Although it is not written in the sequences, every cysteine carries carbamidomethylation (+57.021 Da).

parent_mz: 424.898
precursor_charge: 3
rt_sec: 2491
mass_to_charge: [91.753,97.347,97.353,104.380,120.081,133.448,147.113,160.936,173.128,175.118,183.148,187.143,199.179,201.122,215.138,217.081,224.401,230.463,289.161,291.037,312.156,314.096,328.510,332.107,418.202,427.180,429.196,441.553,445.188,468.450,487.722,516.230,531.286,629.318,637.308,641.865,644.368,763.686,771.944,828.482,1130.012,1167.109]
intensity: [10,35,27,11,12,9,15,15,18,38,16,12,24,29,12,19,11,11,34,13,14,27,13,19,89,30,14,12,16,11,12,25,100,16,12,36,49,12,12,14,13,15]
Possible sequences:
1) DESLALLIENR 0.99
Chemical formula: C54H93N15O20
Bonds covered: 8 of 10
Residues whose order the peaks leave open: D1-S3
Fragment ions: 531.29 [y4], 418.20 [y3], 644.37 [y5], 175.12 [y1], 289.16 [y2], 427.18 [b4-H2O], 201.12 [internal SL], 314.10 [b3-H2O], 516.23 [b5], 217.08 [a2], 332.11 [b3], 173.13 [internal SL-CO], 445.19 [b4], 828.48 [y7]

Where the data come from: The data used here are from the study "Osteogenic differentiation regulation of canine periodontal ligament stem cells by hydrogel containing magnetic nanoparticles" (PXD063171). This one is from Canis lupus lupus. Proteins extracted in urea/TEAB with protease inhibitor (EasyPep kit), reduced with TCEP, alkylated with iodoacetamide, digested 3 h, cleaned up, dried and resuspended in 0.1% formic acid; analysed on a Q Exactive. Sample details: material: periodontal ligament stem cells. Proteolytic enzyme: trypsin. Tandem mass spectra were obtained on Q Exactive.